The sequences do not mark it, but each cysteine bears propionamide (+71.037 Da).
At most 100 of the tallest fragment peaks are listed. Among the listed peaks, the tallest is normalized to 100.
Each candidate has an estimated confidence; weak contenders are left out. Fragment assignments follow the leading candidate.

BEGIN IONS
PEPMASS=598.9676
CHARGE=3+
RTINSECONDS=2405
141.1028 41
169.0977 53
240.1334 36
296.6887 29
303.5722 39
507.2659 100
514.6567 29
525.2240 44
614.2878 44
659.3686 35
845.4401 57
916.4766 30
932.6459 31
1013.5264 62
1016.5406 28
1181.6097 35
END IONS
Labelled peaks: 659.3686 -> y6 | 845.4401 -> y8 | 916.4766 -> y9 | 1013.5264 -> y10 | 507.2659 -> y10++ | 1181.6097 -> y12 | 614.2878 -> b7 | 525.2240 -> b6-H2O | 141.1028 -> AP-CO internal | 169.0977 -> AP internal | 240.1334 -> AAP internal
Plausible peptides:
  EEAAAAAPAPAADDQGVLK (highly likely)
Mods: none
Error: +0.8 ppm
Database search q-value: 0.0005
Protein match: Metadherin (MTDH, A0A3Q1MQI0)
Location: 90-108

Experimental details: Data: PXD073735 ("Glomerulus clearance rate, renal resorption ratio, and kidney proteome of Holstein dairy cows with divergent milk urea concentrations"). Sample source (organism): Bos taurus. Conditions of this sample: strain: German Holstein; material: kidney cortex and medulla; medium: total mixed ration, 15% crude protein. Cleaved with trypsin. Analysis was carried out on Q Exactive HF.